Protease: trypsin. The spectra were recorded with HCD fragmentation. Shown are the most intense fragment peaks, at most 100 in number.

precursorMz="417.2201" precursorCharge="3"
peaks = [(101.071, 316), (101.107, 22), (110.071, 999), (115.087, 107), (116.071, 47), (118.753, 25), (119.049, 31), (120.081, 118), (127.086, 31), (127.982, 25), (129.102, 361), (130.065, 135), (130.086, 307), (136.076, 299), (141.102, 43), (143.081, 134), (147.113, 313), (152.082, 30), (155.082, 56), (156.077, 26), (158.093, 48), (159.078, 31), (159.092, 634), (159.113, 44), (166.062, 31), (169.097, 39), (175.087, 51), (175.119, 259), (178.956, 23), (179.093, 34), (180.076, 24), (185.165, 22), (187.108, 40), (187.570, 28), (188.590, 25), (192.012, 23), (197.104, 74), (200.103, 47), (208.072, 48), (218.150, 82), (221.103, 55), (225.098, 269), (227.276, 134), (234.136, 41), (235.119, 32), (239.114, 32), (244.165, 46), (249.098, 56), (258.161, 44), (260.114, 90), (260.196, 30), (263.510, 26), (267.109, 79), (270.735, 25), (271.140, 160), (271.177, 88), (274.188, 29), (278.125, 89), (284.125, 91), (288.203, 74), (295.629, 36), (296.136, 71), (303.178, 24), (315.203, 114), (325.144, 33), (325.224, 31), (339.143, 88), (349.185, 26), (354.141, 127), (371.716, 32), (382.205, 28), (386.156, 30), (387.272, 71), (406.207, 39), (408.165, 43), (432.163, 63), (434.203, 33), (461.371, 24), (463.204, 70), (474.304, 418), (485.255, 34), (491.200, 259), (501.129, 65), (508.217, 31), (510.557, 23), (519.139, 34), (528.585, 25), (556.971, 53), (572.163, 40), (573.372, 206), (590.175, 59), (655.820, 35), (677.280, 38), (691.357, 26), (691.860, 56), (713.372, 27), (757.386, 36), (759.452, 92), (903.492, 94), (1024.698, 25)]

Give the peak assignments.
y1 +R = 175.119, y2 +I = 288.203, y3 +V = 387.272, y4 +S = 474.304, y5 +V = 573.372, y6 +W = 759.452, b2 +SH = 225.098, b3 +E = 354.141, b4 +H = 491.200, b5 +W = 677.280, b5(2+) = 339.143, y1-NH3 = 158.093, y2-NH3 = 271.177, y6-NH3(2+) = 371.716, a2 = 197.104, a4 = 463.204, internal VS-CO = 159.113, internal VS-H2O = 169.097, internal VS = 187.108, internal HE-CO = 239.114, internal HE-H2O = 249.098, internal HE = 267.109, immonium H = 110.071, immonium W = 159.092

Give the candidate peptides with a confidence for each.
SHEHWVSVIR - very strong